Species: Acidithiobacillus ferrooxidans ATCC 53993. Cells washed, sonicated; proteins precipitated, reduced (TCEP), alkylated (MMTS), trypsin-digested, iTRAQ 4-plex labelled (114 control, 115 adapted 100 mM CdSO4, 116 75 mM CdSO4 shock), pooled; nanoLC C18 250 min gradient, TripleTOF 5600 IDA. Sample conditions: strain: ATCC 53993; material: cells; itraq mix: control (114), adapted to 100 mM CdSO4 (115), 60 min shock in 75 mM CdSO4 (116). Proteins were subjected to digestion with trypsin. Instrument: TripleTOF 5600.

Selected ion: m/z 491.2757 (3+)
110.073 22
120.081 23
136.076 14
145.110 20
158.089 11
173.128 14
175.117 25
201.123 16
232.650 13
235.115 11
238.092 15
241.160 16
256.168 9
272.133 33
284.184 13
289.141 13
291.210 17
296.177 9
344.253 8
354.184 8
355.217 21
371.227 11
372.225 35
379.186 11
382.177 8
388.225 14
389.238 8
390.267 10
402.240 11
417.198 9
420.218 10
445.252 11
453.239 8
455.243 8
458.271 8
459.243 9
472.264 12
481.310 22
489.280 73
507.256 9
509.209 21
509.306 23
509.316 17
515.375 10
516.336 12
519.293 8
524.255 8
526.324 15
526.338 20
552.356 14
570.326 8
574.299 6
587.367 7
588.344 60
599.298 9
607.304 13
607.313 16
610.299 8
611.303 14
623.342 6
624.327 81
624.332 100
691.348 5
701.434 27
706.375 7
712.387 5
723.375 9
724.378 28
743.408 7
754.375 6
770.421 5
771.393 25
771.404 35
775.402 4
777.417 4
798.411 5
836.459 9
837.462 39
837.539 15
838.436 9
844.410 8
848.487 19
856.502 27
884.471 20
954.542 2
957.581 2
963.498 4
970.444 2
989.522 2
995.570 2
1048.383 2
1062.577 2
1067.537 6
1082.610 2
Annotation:
110.07 → Imm-H
120.08 → Imm-F
145.11 → tag ion
158.09 → y1-NH3
175.12 → y1
272.13 → y2-NH3
344.25 → a2
355.22 → b2-NH3
388.23 → y3
481.31 → a3
489.28 → y4
509.31 → b3
570.33 → y5-H2O
588.34 → y5
607.30 → b4-NH3
624.33 → b4
701.43 → y6
743.41 → a5
754.38 → b5-NH3
771.40 → b5
848.49 → y7
884.47 → b6
Peptide matches:
- (itraq4)-RAHDFLVTVNR (99%)
PTMs: an iTRAQ 4-plex tag on the N-terminus
Molecular formula: C62[13C]3H106N21[15N]O17
Theoretical neutral mass: 1470.8177 Da
Precursor mass error: -8.5 ppm
Intensity explained: 41%
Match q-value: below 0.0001
Organism: Acidithiobacillus ferrooxidans
Stretches of unproven order: R1-H3, V9-N10